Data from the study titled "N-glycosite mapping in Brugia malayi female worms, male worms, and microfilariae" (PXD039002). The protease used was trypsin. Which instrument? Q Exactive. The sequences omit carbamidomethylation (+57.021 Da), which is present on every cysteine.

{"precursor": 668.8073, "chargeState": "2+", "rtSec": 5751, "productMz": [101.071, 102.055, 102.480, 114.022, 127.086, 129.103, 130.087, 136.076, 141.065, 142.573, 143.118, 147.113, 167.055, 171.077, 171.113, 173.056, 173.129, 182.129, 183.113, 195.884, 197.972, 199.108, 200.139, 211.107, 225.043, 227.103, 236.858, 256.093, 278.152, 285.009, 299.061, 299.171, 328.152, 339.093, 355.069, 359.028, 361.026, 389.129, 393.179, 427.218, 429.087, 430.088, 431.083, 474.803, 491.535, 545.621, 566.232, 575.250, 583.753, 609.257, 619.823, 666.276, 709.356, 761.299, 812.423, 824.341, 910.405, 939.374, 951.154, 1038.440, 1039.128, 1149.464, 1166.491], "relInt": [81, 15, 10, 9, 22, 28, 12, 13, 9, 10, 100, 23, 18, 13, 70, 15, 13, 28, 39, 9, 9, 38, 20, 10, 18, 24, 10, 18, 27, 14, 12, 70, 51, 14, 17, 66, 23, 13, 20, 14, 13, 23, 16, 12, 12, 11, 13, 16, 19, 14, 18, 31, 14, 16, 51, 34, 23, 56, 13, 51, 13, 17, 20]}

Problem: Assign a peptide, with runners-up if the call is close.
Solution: AVQVN[Deamidated]GTGTDDMK (prob. 99%)

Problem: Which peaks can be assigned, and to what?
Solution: 101.071 (Imm-Q), 129.103 (y(1)-H2O), 130.087 (y(1)-NH3), 143.118 (a(2)), 147.113 (y(1)), 171.113 (b(2)), 278.152 (y(2)), 299.171 (b(3)), 389.129 (int(GTDD)), 393.179 (y(3)), 583.753 (y(11) 2+), 609.257 (y(5)), 666.276 (y(6)), 824.341 (y(8)), 939.374 (y(9)), 1038.440 (y(10)), 1149.464 (y(11)-NH3), 1166.491 (y(11))